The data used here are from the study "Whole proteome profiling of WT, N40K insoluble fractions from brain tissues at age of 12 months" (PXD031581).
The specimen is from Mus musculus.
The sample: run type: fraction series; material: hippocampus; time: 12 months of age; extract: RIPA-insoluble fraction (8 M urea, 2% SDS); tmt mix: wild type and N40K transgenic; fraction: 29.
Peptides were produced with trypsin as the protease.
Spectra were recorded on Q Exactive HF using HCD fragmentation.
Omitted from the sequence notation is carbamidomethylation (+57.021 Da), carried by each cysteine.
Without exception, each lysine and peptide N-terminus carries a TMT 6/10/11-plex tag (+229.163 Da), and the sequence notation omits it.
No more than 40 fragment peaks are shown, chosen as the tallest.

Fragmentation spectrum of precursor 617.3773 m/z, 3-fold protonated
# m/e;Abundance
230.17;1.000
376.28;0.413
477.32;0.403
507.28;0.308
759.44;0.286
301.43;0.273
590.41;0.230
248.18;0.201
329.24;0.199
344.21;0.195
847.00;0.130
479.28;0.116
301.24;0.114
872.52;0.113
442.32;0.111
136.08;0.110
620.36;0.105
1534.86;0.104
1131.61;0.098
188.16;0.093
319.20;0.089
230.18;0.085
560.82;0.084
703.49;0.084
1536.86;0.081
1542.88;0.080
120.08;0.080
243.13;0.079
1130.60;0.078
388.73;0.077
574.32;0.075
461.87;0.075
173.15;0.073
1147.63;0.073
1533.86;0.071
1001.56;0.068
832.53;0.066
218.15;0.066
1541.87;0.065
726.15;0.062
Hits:
1. NYIRLEELLTK, probability 99%
Modifications: only the fixed ones; Molecular formula: C79[13C]8H146N18[15N]2O23; Theoretical neutral mass: 1849.1079 Da; Matched intensity: 65%; Backbone bonds with an ion: 9 of 10; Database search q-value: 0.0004; Protein match: BAG family molecular chaperone regulator 5 (Bag5, Q8CI32); Protein positions: 394-404; Organism: Mus musculus
Annotation:
- y1+, 376.28
- y2+, 477.32
- y3+, 590.41
- y4+, 703.49
- y5+, 832.53
- b1+, 344.21
- b2+, 507.28
- b3+, 620.36
- b4++, 388.73
- b7+, 1147.63
- b7++, 574.32
- b4-NH3+, 759.44
- b5-NH3+, 872.52
- b6-NH3+, 1001.56
- b7-NH3+, 1130.60
- a2+, 479.28
- internal-LE, 243.13
- immonium Y, 136.08
- whole tag, 230.17
- b7-NH3+ iso1, 1131.61